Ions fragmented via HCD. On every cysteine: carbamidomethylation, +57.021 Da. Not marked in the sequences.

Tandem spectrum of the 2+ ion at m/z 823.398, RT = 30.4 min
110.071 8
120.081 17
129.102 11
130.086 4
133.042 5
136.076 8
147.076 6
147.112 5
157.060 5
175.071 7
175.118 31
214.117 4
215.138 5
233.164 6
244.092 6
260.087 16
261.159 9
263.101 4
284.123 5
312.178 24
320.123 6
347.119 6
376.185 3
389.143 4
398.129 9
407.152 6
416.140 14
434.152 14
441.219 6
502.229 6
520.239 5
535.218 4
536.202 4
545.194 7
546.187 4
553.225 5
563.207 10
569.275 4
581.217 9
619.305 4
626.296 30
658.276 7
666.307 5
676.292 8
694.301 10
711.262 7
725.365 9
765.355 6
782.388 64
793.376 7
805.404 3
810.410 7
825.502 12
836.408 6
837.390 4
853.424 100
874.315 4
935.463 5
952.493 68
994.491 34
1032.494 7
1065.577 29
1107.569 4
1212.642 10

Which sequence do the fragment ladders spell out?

The precursor at m/z 823.398, charge 2+, has a neutral mass of 1644.781 Da.

y-ion series, C-terminus onward, starting at 19.018 (water plus a proton):
y1 175.118: +156.100 = R
y2 312.178: +137.060 = H
y3 441.219: +129.041 = E
y4 569.275: +128.056 = Q
y5 626.296: +57.021 = G
y6 725.365: +99.069 = V
y7 782.388: +57.023 = G
y8 853.424: +71.036 = A
y9 952.493: +99.069 = V
y10 1065.577: +113.084 = L/I
y11 1212.642: +147.065 = F
Interval from the last y ion to the full peptide (MH+): 433.15 = a gap that this step does not resolve

Beginning at a proton (1.007), read the b ions from the N-terminus:
b2 175.071: +174.064 = a gap consistent with S + S
b? 434.152: +259.081 = possibly C(+57.02) + V, or M + Q (order not shown)
b? 581.217: +147.065 = F
b? 694.301: +113.084 = L/I
b? 793.376: +99.075 = V

Result: (174.064 Da)(259.081 Da)FLVAGVGQEHR, incomplete where a mass is shown. L stands for leucine or isoleucine, which have the same mass.

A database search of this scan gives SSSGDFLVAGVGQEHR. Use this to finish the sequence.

SS weighs 174.064, for the gap of 174.064.
SGD weighs 259.080, for the gap of 259.081.
Calculated mass 1644.786 Da; observed 1644.781 Da.

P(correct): 99%
Assignments: [(853.42, "y8"), (952.49, "y9"), (782.39, "y7"), (175.12, "y1"), (626.30, "y5"), (1065.58, "y10"), (312.18, "y2"), (120.08, "immonium F"), (260.09, "SGD internal"), (434.15, "b5"), (416.14, "b5-H2O"), (1212.64, "y11"), (694.30, "b7"), (563.21, "b6-H2O"), (581.22, "b6"), (725.37, "y6"), (261.16, "FL internal"), (676.29, "b7-H2O"), (110.07, "immonium H"), (175.07, "b2"), (793.38, "b8"), (407.15, "SGDF internal"), (441.22, "y3"), (347.12, "SSGD internal"), (147.08, "a2"), (320.12, "GDF internal"), (233.16, "FL-CO internal"), (244.09, "b3-H2O"), (765.36, "y7-NH3"), (157.06, "b2-H2O"), (666.31, "a7"), (935.46, "y9-NH3"), (553.23, "a6"), (214.12, "GVG internal"), (569.28, "y4"), (263.10, "DF internal"), (376.19, "DFL internal")]